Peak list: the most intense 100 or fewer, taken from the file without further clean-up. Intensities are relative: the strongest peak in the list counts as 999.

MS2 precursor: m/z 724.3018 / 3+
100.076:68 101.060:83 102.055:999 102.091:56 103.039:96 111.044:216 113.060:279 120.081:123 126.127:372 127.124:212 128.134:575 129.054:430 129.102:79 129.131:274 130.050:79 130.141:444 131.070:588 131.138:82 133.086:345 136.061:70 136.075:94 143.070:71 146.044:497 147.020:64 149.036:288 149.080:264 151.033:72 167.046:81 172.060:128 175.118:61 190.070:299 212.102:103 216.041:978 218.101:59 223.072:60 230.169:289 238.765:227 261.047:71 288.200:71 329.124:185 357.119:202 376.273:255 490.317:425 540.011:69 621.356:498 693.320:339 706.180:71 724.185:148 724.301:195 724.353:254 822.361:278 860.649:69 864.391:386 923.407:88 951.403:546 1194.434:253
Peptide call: (+229.16)-SSSSDEEY(+79.97)IY(+79.97)MNK(+229.16) (confidence 99%)
PTMs: a TMT 6/10/11-plex tag on the N-terminus, phosphorylation on Y8, phosphorylation on Y10 and a TMT 6/10/11-plex tag on K13; Chemical formula: C81[13C]8H139N17[15N]2O37P2S; Calculated mass: 2169.8984 Da; Precursor error: -6.8 ppm; Matched intensity: 56%; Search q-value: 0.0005; From protein: Actin filament-associated protein 1-like 2 (Afap1l2, Q5DTU0); Protein positions: 47-59; Taxon: Mus musculus; Measured neutral mass: 2169.884 Da; Order not fixed by the main ion series: S1-D5
Matched peaks:
imm. E	102.055
reporter	126.127
reporter	127.124
reporter	128.134
reporter	129.131
reporter	130.141
reporter	131.138
imm. Y	136.075
imm. Y(ph)	216.041
cleaved tag	230.169
y1	376.273
y2	490.317
y3	621.356
b5	693.320
parent+++	724.301
b6	822.361
y4	864.391
a7	923.407
b7	951.403
b8	1194.434

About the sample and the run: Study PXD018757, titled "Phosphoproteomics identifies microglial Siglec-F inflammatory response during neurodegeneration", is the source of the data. The material is from Mus musculus. Enzyme used for proteolysis: trypsin. Fragment ions were generated by HCD.